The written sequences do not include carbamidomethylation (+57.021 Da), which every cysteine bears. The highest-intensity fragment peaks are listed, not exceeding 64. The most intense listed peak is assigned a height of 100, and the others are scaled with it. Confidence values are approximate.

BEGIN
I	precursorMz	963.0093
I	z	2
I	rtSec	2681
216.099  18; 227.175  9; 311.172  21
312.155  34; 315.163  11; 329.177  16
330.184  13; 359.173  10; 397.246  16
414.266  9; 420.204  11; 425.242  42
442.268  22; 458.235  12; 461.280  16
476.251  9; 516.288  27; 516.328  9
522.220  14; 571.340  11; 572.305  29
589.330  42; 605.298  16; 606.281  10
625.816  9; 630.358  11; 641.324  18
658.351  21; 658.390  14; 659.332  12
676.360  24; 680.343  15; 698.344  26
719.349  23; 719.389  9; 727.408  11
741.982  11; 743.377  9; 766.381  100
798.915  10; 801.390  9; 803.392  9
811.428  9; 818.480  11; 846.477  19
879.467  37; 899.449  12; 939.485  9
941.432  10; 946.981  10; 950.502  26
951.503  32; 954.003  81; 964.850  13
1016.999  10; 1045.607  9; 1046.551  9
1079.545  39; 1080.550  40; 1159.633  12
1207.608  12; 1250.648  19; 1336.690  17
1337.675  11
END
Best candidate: QSLLFSALEAVSYNINR (probable, 90%)
Mods: none
Formula: C86H137N23O27
Calculated mass: 1924.0054 Da
Precursor error: -0.7 ppm
Explained intensity: 44%
Backbone bonds with an ion: 7 of 16
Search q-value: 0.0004
Measured neutral mass: 1924.004 Da
Peak labels: 216.10 b2, 227.18 LL internal, 311.17 b3-H2O, 312.16 b3-NH3, 329.18 b3, 425.24 b4-NH3, 442.27 b4, 516.29 y4, 572.31 b5-NH3, 589.33 b5, 658.35 b6-H2O, 659.33 b6-NH3, 676.36 b6, 766.38 y6, 798.92 y14++, 954.00 precursor-H2O++, 1159.63 b11, 1336.69 y12

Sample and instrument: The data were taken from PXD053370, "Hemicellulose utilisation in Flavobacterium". organism=Flavobacterium sp. F52. The sample: material: whole cells; medium: minimal A medium with glucose. The proteins were cleaved with trypsin. Instrument for these spectra: Orbitrap Fusion.